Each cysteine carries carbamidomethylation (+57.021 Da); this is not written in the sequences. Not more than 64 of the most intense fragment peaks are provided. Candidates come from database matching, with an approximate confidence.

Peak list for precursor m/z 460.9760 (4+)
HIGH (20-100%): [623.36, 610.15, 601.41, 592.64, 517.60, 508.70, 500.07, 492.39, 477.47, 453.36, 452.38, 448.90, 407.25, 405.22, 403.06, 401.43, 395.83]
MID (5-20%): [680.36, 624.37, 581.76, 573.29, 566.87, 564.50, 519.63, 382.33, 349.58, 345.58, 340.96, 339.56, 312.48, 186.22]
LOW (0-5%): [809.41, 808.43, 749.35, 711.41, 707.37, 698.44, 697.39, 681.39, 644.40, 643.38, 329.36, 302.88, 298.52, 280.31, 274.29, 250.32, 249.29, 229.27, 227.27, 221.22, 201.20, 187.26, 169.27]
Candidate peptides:
- K(+4.03)FDPMGQQTCSAHPAR(+6.02) (high)
PTMs: a SILAC label on K1 and a heavy SILAC label on R16 | Chemical formula: C70[13C]6H115[2H]4N25O24S2 | Precursor mass error: -0.3 ppm | Backbone bonds with an ion: 7 of 15 | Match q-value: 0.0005 | Observed mass: 1839.875 Da | Residues whose order the peaks leave open: K1-F2, D3-P4, C10-R16
Fragment assignments: 280.31 b2; 302.88 y8+++; 312.48 b5++; 340.96 b6++; 345.58 y9+++; 403.06 y7++; 407.25 y11+++; 492.39 b4; 517.60 y9++; 519.63 b9++; 581.76 y10++; 610.15 y11++; 623.36 b5; 624.37 b5 M+1; 680.36 b6; 681.39 b6 M+1; 808.43 b7; 809.41 b7 M+1

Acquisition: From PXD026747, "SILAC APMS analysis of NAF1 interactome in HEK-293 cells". Derived from Homo sapiens. The sample: strain: Flp-In T-REx 293; material: cells; time: 3 h induction. Digestion was done with trypsin. Analysis was carried out on LTQ Orbitrap Elite. Low-resolution MS/MS; allow 0.5 m/z on fragment masses.